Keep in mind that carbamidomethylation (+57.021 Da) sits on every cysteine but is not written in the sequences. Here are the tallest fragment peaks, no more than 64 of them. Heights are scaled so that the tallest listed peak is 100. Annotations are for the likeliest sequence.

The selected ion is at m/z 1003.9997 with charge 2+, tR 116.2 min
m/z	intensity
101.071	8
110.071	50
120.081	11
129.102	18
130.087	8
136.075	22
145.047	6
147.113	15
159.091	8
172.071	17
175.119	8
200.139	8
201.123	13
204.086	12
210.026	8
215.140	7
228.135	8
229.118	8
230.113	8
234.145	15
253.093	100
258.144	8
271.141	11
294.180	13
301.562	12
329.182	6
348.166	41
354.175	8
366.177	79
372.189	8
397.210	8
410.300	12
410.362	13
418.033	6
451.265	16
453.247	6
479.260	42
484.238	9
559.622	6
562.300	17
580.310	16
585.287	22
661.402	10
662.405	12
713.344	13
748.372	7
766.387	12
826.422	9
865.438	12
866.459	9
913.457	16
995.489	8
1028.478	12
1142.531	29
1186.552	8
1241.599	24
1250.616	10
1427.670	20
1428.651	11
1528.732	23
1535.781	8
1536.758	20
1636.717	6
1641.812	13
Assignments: 147.113: y1, 234.145: y2, 397.210: y3, 484.238: y4, 585.287: y5, 713.344: y6, 826.422: y7, 913.457: y8, 1028.478: y9, 1142.531: y10, 1241.599: y11, 1427.670: y12, 1528.732: y13, 1641.812: y14, 253.093: b2, 366.177: b3, 479.260: b4, 580.310: b5, 766.387: b6, 129.102: y1-18, 130.087: y1-17, 348.166: b3-18, 562.300: b5-18, 748.372: b6-18, 451.265: a4, 995.489: precursor-17^2, 201.123: int(SL), 215.140: int(IT), 229.118: int(DI), 230.113: int(QT), 329.182: int(SLQ), 101.071: imm(Q), 110.071: imm(H), 136.075: imm(Y), 159.091: imm(W)
Top candidate: HDIITWVNDSLQTSYSK
Est. probability: 90%
Mods: none; Chemical formula: C89H135N23O30; Precursor mass error: +5.1 ppm; Measured neutral mass: 2005.985 Da

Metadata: The material is from Dreissena rostriformis bugensis. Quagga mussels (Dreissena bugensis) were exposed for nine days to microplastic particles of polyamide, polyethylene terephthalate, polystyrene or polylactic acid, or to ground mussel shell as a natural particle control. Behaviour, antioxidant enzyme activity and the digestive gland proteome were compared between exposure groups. Recorded for this sample: material: digestive gland. Protease: trypsin. The measurements were made on Q Exactive HF-X.